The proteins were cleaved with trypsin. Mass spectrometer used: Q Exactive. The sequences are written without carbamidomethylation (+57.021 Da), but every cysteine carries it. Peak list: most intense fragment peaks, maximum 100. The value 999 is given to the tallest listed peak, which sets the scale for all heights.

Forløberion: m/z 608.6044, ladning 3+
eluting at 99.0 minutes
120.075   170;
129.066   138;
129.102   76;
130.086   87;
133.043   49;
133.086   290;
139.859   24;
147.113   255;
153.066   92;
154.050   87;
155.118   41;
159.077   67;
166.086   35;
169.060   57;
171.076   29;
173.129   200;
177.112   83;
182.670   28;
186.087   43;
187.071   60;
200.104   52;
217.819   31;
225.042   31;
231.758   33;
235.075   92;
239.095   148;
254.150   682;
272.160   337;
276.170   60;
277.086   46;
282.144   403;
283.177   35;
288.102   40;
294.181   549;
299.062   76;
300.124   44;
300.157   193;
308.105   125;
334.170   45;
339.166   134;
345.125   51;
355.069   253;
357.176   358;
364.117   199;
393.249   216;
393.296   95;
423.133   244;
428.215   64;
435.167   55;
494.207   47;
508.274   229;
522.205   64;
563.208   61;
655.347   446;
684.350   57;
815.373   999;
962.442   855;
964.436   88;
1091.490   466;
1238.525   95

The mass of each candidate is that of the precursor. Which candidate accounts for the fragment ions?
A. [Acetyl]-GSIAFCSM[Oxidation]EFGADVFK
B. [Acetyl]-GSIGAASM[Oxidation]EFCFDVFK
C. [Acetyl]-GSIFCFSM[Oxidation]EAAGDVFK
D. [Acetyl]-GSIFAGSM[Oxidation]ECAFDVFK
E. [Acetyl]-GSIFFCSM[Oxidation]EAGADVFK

Option B: [Acetyl]-GSIGAASM[Oxidation]EFCFDVFK. Looking at matched b and y ions, we get 6 for A, 13 for B, 6 for C, 7 for D and 6 for E.

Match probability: 0.99
Peaks accounted for: 129.066 is GA internal; 129.102 is y1-18; 130.086 is y1-17; 133.043 is immonium C(cam); 147.113 is y1; 159.077 is a2; 169.060 is b2-18; 187.071 is b2; 200.104 is GAA internal; 235.075 is SM[Oxidation] internal; 272.160 is a3; 276.170 is y2-18; 277.086 is M[Oxidation]E internal; 282.144 is b3-18; 294.181 is y2; 300.157 is b3; 308.105 is FC internal; 339.166 is b4-18; 357.176 is b4; 364.117 is SM[Oxidation]E internal; 393.249 is y3; 423.133 is CFD internal; 428.215 is b5; 508.274 is y4; 522.205 is CFDV internal; 655.347 is y5; 815.373 is y6; 962.442 is y7; 1091.490 is y8; 1238.525 is y9